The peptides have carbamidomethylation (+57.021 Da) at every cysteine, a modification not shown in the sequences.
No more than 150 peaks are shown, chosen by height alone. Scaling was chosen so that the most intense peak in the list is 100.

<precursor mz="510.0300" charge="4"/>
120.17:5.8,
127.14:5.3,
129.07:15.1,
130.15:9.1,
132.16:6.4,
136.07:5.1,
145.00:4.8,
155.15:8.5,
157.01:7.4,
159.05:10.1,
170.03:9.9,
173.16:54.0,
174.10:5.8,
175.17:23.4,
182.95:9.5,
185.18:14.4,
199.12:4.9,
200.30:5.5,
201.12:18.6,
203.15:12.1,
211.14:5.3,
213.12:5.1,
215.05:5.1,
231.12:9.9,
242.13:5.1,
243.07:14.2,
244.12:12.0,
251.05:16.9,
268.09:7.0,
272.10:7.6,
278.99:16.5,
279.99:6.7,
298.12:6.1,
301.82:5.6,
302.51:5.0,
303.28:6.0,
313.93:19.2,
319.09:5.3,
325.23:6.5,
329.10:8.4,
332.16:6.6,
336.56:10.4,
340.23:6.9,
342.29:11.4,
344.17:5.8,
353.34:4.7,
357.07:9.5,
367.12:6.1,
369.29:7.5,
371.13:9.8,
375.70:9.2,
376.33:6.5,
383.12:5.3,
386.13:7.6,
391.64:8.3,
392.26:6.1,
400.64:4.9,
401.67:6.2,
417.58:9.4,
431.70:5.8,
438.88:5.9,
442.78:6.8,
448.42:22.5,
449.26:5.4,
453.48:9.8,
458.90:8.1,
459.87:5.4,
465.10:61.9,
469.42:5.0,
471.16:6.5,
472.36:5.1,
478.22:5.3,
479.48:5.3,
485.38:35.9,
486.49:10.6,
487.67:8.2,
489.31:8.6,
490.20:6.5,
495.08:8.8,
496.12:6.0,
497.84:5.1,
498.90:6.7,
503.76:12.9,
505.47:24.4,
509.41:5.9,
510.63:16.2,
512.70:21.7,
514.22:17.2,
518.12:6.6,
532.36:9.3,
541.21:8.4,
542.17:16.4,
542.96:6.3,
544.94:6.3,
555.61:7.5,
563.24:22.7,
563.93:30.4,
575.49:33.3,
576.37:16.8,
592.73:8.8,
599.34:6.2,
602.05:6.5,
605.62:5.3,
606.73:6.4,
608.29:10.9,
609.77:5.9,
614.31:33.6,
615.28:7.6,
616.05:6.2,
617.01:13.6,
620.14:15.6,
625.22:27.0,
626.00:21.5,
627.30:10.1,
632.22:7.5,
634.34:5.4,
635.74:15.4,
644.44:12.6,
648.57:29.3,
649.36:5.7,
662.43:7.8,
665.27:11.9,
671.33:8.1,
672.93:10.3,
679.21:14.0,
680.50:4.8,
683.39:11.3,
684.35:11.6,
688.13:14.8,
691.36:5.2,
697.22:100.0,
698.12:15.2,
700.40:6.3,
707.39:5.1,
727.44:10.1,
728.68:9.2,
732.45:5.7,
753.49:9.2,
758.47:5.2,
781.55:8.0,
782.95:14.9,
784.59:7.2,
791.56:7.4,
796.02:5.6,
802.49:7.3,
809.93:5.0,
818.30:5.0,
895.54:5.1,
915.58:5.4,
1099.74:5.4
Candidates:
* SLTTEIPGITELVGHAKDR, 99%
Modified residues: none
Mass error: +0.3 ppm
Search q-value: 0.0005
Matched peaks: 173.16 [a2]; 175.17 [y1]; 201.12 [b2]; 342.29 [y6^2 or y9^3]; 465.10 [y13^3]; 489.31 [y4]; 512.70 [y9^2]; 514.22 [b5-H2O]; 532.36 [b5]; 608.29 [y5-H2O]; 620.14 [y11^2]; 627.30 [b6-H2O]; 648.57 [y12^2]; 683.39 [y6]; 697.22 [y13^2]; 753.49 [y14^2]; 895.54 [y8]

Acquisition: The sample is from Methylorubrum extorquens PA1. Sample details: strain: PA1; material: bacterial cells. Peptides were generated by digestion with trypsin. Spectra were recorded on Orbitrap Fusion using HCD fragmentation. Fragment tolerance: 0.5 m/z.